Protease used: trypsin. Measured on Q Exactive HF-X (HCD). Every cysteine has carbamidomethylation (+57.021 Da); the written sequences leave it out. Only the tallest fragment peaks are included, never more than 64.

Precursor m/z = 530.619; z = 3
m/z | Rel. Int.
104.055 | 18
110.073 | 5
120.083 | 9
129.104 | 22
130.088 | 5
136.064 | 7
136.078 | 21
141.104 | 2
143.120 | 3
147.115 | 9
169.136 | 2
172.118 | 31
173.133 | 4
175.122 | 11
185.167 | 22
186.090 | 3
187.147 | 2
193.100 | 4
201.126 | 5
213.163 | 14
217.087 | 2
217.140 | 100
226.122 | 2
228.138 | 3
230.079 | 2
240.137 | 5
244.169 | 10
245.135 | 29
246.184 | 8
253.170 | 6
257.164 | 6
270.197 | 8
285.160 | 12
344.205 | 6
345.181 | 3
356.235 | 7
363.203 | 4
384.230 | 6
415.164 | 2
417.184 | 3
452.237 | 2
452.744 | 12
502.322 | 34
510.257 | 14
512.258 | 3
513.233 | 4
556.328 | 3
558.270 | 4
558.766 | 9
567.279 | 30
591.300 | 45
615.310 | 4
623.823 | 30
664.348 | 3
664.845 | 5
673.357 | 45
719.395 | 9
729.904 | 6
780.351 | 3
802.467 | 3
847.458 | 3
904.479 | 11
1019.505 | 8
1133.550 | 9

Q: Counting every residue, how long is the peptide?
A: Length: 14 residues.

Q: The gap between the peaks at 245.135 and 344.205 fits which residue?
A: The residue matching the gap of 99.070 is valine (V), residue mass 99.068.

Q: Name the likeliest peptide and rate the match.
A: MIVLNN(deam)GQKPMSTR
Confidence: high

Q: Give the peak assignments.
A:
104.055 immonium M
175.122 y1
185.167 internal IV-CO
186.090 internal GQ
213.163 internal IV
217.140 a2
228.138 internal LN
230.079 internal NN(deam)
245.135 b2
257.164 internal QK
344.205 b3
363.203 y3
415.164 internal NN(deam)GQ
417.184 internal PMST
452.744 y8^2+
510.257 y9^2+
558.270 y10-H2O^2+
558.766 y10-NH3^2+
567.279 y10^2+
591.300 y5
615.310 y11-NH3^2+
623.823 y11^2+
664.348 y12-H2O^2+
664.845 y12-NH3^2+
673.357 y12^2+
719.395 y6
729.904 y13^2+
847.458 y7
904.479 y8
1019.505 y9
1133.550 y10